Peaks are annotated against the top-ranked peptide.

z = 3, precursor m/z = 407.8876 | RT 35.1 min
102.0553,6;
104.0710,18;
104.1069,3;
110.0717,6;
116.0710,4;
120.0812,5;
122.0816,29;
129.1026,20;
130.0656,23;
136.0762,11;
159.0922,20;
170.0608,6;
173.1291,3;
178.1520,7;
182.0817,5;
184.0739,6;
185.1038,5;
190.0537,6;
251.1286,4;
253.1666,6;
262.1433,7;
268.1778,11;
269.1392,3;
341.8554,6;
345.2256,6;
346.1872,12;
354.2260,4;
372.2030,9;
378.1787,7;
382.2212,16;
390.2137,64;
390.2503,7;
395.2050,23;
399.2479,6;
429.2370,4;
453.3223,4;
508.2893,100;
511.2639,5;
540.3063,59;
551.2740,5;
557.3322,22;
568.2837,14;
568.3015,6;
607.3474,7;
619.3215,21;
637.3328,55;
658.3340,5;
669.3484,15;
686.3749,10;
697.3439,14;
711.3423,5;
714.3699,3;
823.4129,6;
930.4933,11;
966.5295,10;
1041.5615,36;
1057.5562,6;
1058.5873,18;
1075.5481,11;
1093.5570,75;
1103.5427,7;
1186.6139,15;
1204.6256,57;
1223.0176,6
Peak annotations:
182.0817,y_1
395.2050,y_3
508.2893,y_4
637.3328,y_5
823.4129,y_6
1093.5570,y_8
399.2479,b_3
714.3699,b_5
378.1787,y_3-NH3
619.3215,y_5-H2O
1075.5481,y_8-H2O
268.1778,b_2-NH3
382.2212,b_3-NH3
568.3015,b_4-NH3
697.3439,b_5-NH3
966.5295,b_7-NH3
686.3749,a_5
102.0553,immonium E
136.0762,immonium Y
159.0922,immonium W
Sequences that fit:
1. KRNWEIRGY (99%)
Precursor mass error: -0.4 ppm
Cleavages seen: 6 of 8
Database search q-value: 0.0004
Residues the ladder does not order: R2-N3, R7-G8

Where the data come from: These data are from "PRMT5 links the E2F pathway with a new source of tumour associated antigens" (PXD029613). Organism of origin: Homo sapiens. Immunopeptidomics of HLA class I peptides from HCT116 colon cancer cells treated with the PRMT5 inhibitor T1-44 or DMSO vehicle. The aim is to find retained-intron-derived peptides presented on MHC class I after PRMT5 inhibition. Experimental condition: strain: HCT116; material: colon cancer cells. Proteolytic digestion was not part of the sample preparation. The instrument used was Orbitrap Fusion Lumos.